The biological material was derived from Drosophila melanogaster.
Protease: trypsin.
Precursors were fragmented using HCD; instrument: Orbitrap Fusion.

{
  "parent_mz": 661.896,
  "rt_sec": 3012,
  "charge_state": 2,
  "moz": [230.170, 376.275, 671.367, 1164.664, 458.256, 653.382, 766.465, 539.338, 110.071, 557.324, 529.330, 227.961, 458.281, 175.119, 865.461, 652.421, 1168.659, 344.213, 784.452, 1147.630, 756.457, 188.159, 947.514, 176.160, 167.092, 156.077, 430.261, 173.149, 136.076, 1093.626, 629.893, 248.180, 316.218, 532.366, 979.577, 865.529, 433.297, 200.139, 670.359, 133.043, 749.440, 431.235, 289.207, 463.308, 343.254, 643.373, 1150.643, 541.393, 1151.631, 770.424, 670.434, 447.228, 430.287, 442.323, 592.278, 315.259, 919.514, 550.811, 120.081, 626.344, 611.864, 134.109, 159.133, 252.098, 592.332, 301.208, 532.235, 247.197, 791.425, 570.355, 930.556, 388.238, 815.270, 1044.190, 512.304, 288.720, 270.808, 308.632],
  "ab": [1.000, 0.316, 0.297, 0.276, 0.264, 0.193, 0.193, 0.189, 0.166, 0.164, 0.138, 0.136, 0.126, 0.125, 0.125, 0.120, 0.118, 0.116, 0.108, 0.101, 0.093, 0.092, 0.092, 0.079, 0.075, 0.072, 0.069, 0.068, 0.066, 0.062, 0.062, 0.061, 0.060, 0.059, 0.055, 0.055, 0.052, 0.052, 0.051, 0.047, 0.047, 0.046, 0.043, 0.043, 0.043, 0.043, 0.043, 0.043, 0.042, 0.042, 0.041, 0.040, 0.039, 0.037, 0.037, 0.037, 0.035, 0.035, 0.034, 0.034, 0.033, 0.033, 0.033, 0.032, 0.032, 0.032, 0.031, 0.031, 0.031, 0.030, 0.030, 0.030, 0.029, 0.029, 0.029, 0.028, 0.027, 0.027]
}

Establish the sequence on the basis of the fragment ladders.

For precursor m/z 661.896 and charge 2+: neutral mass 1321.777 Da.

The y ladder begins at 19.018 (water plus a proton) and is read from the C-terminus:
y1 376.275: +357.257 = K(+229.16)
y2 539.338: +163.063 = Y
y3 652.421: +113.083 = L/I
y4 766.465: +114.044 = N
y5 865.529: +99.064 = V
y6 979.577: +114.048 = N
Spacing between the final y ion and MH+: 343.21 = N with the terminal +229.16

The b ladder begins at 1.007 (a proton) and is read from the N-terminus:
b1 344.213: +343.206 = N with the terminal +229.16
b2 458.256: +114.043 = N
b3 557.324: +99.068 = V
b4 671.367: +114.043 = N
b5 784.452: +113.085 = L/I
b6 947.514: +163.062 = Y
MH+ minus water minus the last b ion: 357.26 = K(+229.16)

The peptide matched here is (+229.16)-NNVNLYK(+229.16); its mass is calculated as 1321.776 Da. The steps do not tell L from I, so the letters chosen there are not shown by the ladders.

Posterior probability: 0.99
Peak assignments: immonium Y 136.08; tag ion 230.17; a1 316.22; b1 344.21; y1 376.28; a2 430.26; b2 458.26; a3 529.33; y2 539.34; b3 557.32; a4 643.37; y3 652.42; prec-NH3++ 653.38; b4 671.37; y4-NH3 749.44; a5 756.46; y4 766.47; b5 784.45; y5 865.53; a6 919.51; b6 947.51; y6 979.58